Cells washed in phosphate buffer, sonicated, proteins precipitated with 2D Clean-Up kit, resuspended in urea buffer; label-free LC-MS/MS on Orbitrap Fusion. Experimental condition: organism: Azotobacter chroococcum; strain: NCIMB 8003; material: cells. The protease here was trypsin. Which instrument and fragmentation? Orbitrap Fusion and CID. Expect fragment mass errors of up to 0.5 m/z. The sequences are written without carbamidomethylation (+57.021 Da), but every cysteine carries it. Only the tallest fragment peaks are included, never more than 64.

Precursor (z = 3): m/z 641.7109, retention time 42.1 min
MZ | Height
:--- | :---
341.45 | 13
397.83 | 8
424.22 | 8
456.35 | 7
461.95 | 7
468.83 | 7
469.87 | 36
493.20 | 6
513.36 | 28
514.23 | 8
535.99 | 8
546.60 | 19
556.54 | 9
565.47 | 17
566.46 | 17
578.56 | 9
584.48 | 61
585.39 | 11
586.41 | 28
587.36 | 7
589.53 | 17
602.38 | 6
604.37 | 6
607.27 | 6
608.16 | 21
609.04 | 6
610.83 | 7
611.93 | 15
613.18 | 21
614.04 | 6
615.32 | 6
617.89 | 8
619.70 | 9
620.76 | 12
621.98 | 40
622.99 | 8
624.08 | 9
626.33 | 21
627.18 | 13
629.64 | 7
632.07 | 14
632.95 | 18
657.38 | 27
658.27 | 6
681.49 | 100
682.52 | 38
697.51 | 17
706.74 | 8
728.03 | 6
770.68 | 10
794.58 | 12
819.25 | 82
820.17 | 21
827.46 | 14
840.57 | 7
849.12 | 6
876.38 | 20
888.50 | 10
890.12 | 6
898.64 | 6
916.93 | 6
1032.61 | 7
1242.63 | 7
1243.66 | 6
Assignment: TANPQHPAALQLPAPLRK
Match confidence: almost certain, 99%
Other candidates: none close
Theoretical neutral mass: 1922.0850 Da
Mass error: +13.4 ppm
Matched intensity: 54%
Bonds covered: 12 of 17
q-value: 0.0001
Annotation: [(341.45, "y6++"), (397.83, "y7++"), (461.95, "y8++"), (513.36, "y4"), (514.23, "y4 iso1"), (546.60, "y15+++"), (556.54, "b11-H2O++"), (565.47, "b11++"), (584.48, "y5"), (585.39, "y5 iso1"), (589.53, "y11++"), (608.16, "y17+++"), (621.98, "b12++"), (681.49, "y6"), (682.52, "y6 iso1"), (706.74, "y13++"), (770.68, "y14++"), (794.58, "y7"), (819.25, "y15++"), (876.38, "y16++"), (888.50, "b9"), (1242.63, "b12"), (1243.66, "b12 iso1")]